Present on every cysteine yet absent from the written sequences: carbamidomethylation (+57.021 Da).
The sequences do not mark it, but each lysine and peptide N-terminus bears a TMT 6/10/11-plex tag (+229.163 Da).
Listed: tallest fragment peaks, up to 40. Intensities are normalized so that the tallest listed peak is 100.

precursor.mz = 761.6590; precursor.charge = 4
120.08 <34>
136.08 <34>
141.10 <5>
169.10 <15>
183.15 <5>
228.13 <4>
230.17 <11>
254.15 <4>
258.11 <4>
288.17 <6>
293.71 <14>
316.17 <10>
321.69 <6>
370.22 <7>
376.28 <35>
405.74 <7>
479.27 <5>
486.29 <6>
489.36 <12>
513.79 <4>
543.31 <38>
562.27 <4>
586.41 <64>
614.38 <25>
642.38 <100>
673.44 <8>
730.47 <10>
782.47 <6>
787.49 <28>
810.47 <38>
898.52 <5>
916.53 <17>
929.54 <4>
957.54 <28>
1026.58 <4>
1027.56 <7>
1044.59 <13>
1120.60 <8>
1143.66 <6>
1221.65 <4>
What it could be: {"AGGAGVPAFYTSTGYGTLVQEGGSPIK": "99%"}
PTMs: only the fixed ones; Molecular formula: C132[13C]8H217N31[15N]2O42; Calculated monoisotopic mass: 3042.6068 Da; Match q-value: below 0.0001; Protein's organism: Mus musculus
Peak assignments: 120.08 immonium F, 136.08 immonium Y, 141.10 internal-PA-28, 169.10 internal-PA, 228.13 internal-VQ, 230.17 intact tag, 254.15 internal-GVP, 258.11 internal-QE, 293.71 y3(2+), 316.17 internal-PAF, 376.28 y1, 486.29 b4, 489.36 y2, 513.79 y8-18(2+), 543.31 b5, 586.41 y3, 614.38 a6, 642.38 b6, 673.44 y4, 730.47 y5, 782.47 a8, 787.49 y6, 810.47 b8, 898.52 y7-18, 916.53 y7, 929.54 a9, 957.54 b9, 1026.58 y8-18, 1027.56 y8-17, 1044.59 y8, 1120.60 b10, 1143.66 y9, 1221.65 b11

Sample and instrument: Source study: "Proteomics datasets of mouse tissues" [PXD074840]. Origin (species): Mus musculus. Sample details: strain: C57BL/6N; sex: male and female mixed in TMT set. Proteins were cut into peptides with trypsin. Acquisition: HCD on Orbitrap Exploris 240.